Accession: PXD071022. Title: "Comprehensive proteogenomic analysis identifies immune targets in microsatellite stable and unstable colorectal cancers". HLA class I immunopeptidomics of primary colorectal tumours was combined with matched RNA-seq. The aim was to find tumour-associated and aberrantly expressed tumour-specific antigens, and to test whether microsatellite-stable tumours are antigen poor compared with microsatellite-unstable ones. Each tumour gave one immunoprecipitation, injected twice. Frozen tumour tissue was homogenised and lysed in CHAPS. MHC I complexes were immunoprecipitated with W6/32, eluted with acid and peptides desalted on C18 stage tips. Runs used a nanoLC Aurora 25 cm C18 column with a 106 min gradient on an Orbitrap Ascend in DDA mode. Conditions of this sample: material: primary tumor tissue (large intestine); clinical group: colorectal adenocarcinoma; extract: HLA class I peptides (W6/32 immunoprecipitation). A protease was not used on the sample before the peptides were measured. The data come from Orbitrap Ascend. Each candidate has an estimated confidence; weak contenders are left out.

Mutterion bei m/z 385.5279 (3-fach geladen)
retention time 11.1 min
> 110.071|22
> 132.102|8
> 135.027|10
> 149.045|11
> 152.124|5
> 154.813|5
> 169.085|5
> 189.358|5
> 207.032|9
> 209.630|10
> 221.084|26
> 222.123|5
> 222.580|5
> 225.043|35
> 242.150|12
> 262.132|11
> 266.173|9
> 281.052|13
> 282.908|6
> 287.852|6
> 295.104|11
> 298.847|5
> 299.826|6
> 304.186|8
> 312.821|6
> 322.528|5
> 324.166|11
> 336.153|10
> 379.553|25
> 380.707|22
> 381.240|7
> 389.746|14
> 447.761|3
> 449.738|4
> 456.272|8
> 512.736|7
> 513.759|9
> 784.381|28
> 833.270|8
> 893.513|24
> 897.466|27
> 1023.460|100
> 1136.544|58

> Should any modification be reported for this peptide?
No modification to report.

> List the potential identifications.
#1 QEHNDRRSL | 99%

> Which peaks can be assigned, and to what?
110.071 = H immonium, 132.102 = y1, 266.173 = y4(2+), 299.826 = y7(3+), 380.707 = y6(2+), 513.759 = y8(2+), 897.466 = y7